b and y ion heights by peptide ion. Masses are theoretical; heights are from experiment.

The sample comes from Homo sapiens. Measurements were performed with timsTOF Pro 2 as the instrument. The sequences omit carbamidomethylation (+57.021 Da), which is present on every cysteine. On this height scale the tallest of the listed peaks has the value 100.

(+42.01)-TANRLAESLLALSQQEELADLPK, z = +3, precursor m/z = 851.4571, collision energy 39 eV
244.1656 45 y2
357.2496 27 y3
393.2238 4 y7^2
472.2766 60 y4
499.7669 72 b9^2
521.7744 55 y9^2
543.3137 95 y5
556.3090 58 b10^2
585.8037 32 y10^2
591.8275 73 b11^2
598.3307 46 b5
629.3197 33 y11^2
648.3695 44 b12^2
656.3978 29 y6
669.3679 31 b6
685.8618 57 y12^2
691.8856 31 b13^2
721.3803 55 y13^2
777.9223 32 y14^2
785.4404 50 y7
798.4105 45 b7
819.9441 51 b15^2
885.4424 100 b8
914.4829 52 y8
998.5266 49 b9
1042.5415 29 y9
1111.6106 44 b10
1112.6128 32 y20^2
1170.6001 37 y10
1182.6477 20 b11
1205.1528 53 y22^2
1257.6321 18 y11
1295.7318 37 b12
1370.7162 31 y12
1382.7638 11 b13
1441.7533 19 y13

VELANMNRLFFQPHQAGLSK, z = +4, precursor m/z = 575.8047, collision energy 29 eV
229.1183 100 b2
342.2024 62 b3
347.2289 72 y3
370.7061 52 y7^2
419.2325 82 y8^2
475.2875 57 y5
483.2618 13 y9^2
527.2824 58 b5
556.7960 49 y10^2
603.3461 31 y6
630.3302 54 y11^2
658.3229 70 b6
668.3475 30 b11^2
740.4050 57 y7
764.9228 31 y13^2
772.3658 72 b7
837.4577 39 y8
849.4327 26 b14^2
887.4645 46 y15^2
944.4860 40 y16^2
965.5163 13 y9
980.0045 56 y17^2
1036.5465 33 y18^2
1112.5847 35 y10
1259.6531 56 y11

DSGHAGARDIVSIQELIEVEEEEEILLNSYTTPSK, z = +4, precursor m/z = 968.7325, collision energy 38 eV
331.1976 100 y3
432.2453 26 y4
434.1888 56 b9^2
533.2930 33 y5
640.3231 39 b13^2
696.3563 18 y6
704.3524 76 b14^2
768.8737 43 b15^2
783.3883 28 y7
881.9578 22 b17^2
897.4312 47 y8
946.4791 65 b18^2
996.0132 42 b19^2
1010.5153 66 y9
1060.5345 34 b20^2
1079.5228 5 b11
1123.5994 57 y10
1125.0559 44 b21^2
1166.5549 42 b12
1189.5771 24 b22^2
1254.0984 31 b23^2
1297.1420 11 y22^2
1365.7261 34 y12
1375.1617 30 b25^2
1431.7039 47 b26^2

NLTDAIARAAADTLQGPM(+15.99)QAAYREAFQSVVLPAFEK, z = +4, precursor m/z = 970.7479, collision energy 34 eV
559.3162 50 y10^2
591.3137 76 y5
592.3069 76 b12^2
642.8307 100 b13^2
704.3978 51 y6
763.4021 82 b15^2
803.4662 67 y7
902.5346 73 y8
997.5425 90 b10
1264.6936 41 y11
1382.1796 46 b26^2
1397.7383 77 b14